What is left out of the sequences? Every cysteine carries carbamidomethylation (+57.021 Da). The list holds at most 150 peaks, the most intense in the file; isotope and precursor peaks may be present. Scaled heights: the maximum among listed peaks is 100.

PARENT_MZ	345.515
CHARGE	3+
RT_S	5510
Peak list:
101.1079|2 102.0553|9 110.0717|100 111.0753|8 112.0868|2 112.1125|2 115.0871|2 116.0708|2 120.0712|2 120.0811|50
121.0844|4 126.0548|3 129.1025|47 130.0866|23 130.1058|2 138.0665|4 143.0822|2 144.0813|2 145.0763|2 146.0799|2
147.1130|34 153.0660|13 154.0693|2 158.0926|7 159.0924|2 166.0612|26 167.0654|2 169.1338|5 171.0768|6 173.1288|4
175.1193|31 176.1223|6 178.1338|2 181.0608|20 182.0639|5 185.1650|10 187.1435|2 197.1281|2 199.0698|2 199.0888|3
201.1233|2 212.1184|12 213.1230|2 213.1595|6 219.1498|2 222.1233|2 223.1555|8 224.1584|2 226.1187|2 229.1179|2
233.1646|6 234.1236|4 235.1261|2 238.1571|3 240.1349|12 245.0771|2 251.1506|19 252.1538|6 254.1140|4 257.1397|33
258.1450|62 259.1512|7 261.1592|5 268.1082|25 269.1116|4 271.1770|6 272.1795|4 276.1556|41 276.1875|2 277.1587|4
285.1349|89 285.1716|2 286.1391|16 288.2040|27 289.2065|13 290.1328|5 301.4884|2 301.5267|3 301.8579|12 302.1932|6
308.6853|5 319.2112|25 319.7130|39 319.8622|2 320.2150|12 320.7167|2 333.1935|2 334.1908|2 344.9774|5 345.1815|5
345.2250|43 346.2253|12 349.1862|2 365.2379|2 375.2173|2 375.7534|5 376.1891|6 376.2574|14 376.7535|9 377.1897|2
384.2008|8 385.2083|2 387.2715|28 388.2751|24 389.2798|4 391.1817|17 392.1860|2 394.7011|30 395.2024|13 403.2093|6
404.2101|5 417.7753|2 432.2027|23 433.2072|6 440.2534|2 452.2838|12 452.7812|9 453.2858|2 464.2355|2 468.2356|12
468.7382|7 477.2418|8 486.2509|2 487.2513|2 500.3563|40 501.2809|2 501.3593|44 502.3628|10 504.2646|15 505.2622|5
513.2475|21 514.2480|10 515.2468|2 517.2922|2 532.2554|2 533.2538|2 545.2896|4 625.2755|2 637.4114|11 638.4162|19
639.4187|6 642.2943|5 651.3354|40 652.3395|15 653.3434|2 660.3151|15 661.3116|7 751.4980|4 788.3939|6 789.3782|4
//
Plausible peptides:
1. VFHFLDEK - 0.99
Chemical formula: C50H71N11O13; Intensity explained: 39%; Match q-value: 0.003
Labelled peaks:
ion	m/z
immonium H	110.0717
y(2)-H2O	258.1450
immonium F	120.0811
y(1)-H2O	129.1025
y(2)	276.1556
y(5)	651.3354
y(1)	147.1130
y(6) 2+	394.7011
y(1)-NH3	130.0866
int(FHF)	432.2027
int(HFLD)	513.2475
y(3)	391.1817
y(4)	504.2646
y(5) isotope	652.3395
y(6) 2+ isotope	395.2024
y(7) 2+	468.2356
int(HFLD) isotope	514.2480
immonium E	102.0553
b(3)	384.2008
immonium H isotope	111.0753
y(7) 2+ isotope	468.7382
y(2)-H2O isotope	259.1512
int(FHF) isotope	433.2072
int(FLD)	376.1891
y(6)	788.3939
y(2) isotope	277.1587
immonium F isotope	121.0844
int(FHFL)	545.2896
y(1)-H2O isotope	130.1058
y(3) isotope	392.1860
int(HFLD) 2nd isotope	515.2468
y(5) 2nd isotope	653.3434
y(4)-H2O	486.2509
a(2)	219.1498
immonium K	101.1079
int(FLD) isotope	377.1897

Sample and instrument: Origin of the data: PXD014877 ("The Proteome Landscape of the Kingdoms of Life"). Recorded for this sample: organism: Gallus gallus; fraction: high-pH fraction 7. Peptides were generated by digestion with trypsin. For these measurements the instrument was Q Exactive and fragmentation was done by HCD.